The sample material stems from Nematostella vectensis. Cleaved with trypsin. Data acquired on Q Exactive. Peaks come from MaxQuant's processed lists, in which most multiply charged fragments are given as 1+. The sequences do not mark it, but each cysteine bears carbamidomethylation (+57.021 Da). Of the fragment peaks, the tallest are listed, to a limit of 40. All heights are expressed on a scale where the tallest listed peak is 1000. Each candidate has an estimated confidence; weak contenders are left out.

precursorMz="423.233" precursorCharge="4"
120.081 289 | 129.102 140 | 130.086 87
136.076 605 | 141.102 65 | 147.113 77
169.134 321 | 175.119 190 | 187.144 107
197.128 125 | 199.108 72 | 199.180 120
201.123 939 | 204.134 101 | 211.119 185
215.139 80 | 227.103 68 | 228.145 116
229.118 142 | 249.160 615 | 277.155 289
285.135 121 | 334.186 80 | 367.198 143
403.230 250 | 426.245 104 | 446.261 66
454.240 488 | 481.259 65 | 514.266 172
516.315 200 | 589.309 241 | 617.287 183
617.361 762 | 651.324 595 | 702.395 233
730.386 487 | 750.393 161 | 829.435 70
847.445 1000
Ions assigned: 147.113 = y1 +K | 204.134 = y2 +G | 367.198 = y3 +Y | 514.266 = y4 +F | 651.324 = y5 +H | 750.393 = y6 +V | 847.445 = y7 +P | 228.145 = b2 +AR | 454.240 = b4 +PE | 730.386 = b6 +YL | 129.102 = y1-H2O | 130.086 = y1-NH3 | 211.119 = b2-NH3 | 426.245 = a4 | 702.395 = a6 | 169.134 = internal PV-CO | 197.128 = internal PV | 199.108 = internal PE-CO | 227.103 = internal PE | 249.160 = internal YL-CO | 277.155 = internal YL | 285.135 = internal HF | 334.186 = internal PVH | 481.259 = internal PVHF | 120.081 = imm. F | 136.076 = imm. Y
Ranking: {"ARPEYLIPVHFYGK": "99%"}
Modifications: none; Elemental formula: C82H120N20O19; Calculated mass: 1688.9039 Da; Backbone bonds with an ion: 10 of 13; Taxon: Nematostella vectensis; Stretches of unproven order: A1-R2, P3-E4, Y5-L6